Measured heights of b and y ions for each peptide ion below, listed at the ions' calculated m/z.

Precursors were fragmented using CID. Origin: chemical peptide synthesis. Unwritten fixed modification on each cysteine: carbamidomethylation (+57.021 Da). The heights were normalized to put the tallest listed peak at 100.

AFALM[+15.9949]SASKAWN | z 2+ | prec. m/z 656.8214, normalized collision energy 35
219.113	1	b2
290.150	3	b3
319.140	11	y2
382.190	1	y7^2+
390.177	2	y3
403.234	2	b4
455.708	1	y8^2+
462.236	8	b9^2+
497.755	11	b10^2+
512.250	4	y9^2+
518.272	4	y4
547.769	4	y10^2+
550.269	4	b5
590.795	100	b11^2+
605.304	6	y5
621.303	3	y11^2+
637.301	2	b6
676.341	3	y6
708.339	4	b7
763.373	8	y7
795.371	3	b8
910.409	8	y8
923.466	9	b9
994.503	76	b10
1023.493	2	y9
1094.530	2	y10
1180.582	22	b11

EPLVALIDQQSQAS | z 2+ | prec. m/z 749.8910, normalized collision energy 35
227.103	1	b2
305.146	3	y3
340.187	3	b3
392.178	12	y4
439.255	15	b4
510.292	17	b5
520.236	9	y5
623.376	41	b6
736.460	100	b7
763.322	63	y7
851.487	13	b8
876.406	23	y8
979.546	17	b9
989.490	21	y9
1060.527	30	y10
1107.604	35	b10
1159.595	7	y11
1194.636	13	b11
1272.679	1	y12
1322.695	15	b12
1369.732	1	y13
1393.732	1	b13

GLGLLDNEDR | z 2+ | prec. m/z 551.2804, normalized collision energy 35
171.113	5	b2
175.119	2	y1
228.134	14	b3
290.146	6	y2
324.633	1	y5^2+
341.218	22	b4
381.175	7	y6^2+
419.188	5	y3
437.717	4	y7^2+
454.302	28	b5
466.228	27	y8^2+
533.231	27	y4
569.329	5	b6
648.258	81	y5
683.372	1	b7
761.342	100	y6
812.415	2	b8
874.427	6	y7
927.442	3	b9
931.448	28	y8
1044.532	1	y9

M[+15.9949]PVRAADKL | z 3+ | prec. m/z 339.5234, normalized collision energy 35
132.102	2	y1
188.116	1	y3^2+
223.634	4	y4^2+
245.095	2	b2
250.636	2	b4^2+
259.153	1	y5^2+
260.197	3	y2
286.155	1	b5^2+
321.673	2	b6^2+
337.203	1	y6^2+
344.164	1	b3
375.224	24	y3
379.187	4	b7^2+
386.737	17	y7^2+
435.264	100	y8^2+
443.234	4	b8^2+
446.261	5	y4
500.265	1	b4
517.298	2	y5
571.302	1	b5
642.339	1	b6
673.399	1	y6
757.366	1	b7